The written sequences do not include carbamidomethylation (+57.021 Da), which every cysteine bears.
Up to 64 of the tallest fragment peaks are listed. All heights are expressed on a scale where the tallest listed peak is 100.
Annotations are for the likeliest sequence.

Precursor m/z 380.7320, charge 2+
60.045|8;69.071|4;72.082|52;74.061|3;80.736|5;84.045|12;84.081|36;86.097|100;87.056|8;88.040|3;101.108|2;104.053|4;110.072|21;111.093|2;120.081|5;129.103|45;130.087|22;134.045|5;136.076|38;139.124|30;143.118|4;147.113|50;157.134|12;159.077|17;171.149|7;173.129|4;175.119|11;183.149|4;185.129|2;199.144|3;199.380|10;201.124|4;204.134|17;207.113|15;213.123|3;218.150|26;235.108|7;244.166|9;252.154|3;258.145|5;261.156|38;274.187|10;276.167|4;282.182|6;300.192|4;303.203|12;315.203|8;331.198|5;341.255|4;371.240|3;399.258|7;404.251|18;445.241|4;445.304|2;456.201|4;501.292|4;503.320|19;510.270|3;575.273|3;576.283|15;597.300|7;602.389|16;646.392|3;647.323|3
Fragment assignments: 147.11 y1 +K; 204.13 y2 +G; 303.20 y3 +V; 404.25 y4 +T; 503.32 y5 +V; 602.39 y6 +V; 159.08 b2 +SA; 258.15 b3 +V; 129.10 y1-H2O; 130.09 y1-NH3; 60.05 a1; 282.18 int(VVT-H2O); 300.19 int(VVT); 399.26 int(VVTV); 72.08 imm(V); 74.06 imm(T); 84.08 imm(K-NH3); 101.11 imm(K)
Proposed peptide: SAVVTVGK (prob. 99%)
Elemental formula: C33H61N9O11 | Monoisotopic mass: 759.4491 Da | Backbone bonds with an ion: 6 of 7 | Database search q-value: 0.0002 | Order taken from the database: S1-A2

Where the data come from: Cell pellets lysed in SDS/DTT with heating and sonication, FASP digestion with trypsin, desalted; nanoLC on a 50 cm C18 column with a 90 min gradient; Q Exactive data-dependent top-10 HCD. Proteins were cut into peptides with trypsin. The measurements were made on Q Exactive.